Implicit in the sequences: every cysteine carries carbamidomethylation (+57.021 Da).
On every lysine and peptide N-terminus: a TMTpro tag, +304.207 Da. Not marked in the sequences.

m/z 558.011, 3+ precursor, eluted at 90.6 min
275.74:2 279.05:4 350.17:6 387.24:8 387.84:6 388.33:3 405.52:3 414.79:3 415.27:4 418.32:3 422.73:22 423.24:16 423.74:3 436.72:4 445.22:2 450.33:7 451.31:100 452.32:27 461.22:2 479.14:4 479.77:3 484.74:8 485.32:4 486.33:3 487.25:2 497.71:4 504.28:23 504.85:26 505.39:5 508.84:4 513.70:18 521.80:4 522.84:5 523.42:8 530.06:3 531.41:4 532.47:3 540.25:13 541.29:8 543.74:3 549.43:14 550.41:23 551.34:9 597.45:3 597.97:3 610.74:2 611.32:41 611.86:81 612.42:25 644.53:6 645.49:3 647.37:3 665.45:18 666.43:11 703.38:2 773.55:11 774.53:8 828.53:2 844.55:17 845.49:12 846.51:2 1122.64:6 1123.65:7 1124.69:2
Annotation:
275.74  y2^2
387.24  b4^2
414.79  y4^2
418.32  b1
422.73  b5^2
450.33  y5^2
451.31  y1
452.32  y1 13C
504.28  b6^2
531.41  b2
550.41  y2
551.34  y2 13C
611.32  b8^2
644.53  b3
645.49  b3 13C
665.45  y3
773.55  b4
828.53  y4
844.55  b5
1122.64  b7
1123.65  y7-H2O
1124.69  y7-H2O 13C
Peptide candidates:
* LLLEAYDVK (very strong, 99%)
PTMs: only the fixed ones; Backbone bonds with an ion: 8 of 8; Protein match: Putative DNA-binding protein (KY5_0379, A0A291Q1L1); Protein positions: 58-66; Residues the ladder does not order: none

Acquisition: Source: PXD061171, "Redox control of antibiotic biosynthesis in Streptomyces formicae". The sample analysed here came from Streptomyces formicae. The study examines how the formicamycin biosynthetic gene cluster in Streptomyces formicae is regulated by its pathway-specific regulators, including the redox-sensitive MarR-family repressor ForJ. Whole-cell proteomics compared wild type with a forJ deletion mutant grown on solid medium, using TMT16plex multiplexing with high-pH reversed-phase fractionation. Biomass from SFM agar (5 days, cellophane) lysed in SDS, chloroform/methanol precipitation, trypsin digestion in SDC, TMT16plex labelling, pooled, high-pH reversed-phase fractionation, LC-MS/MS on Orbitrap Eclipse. Conditions of this sample: material: whole-cell biomass; medium: SFM agar; time: 5 days growth. Proteins were cut into peptides with trypsin. Recorded with CID fragmentation (instrument: Orbitrap Eclipse). Fragments were measured at unit resolution, so match them within 0.5 m/z.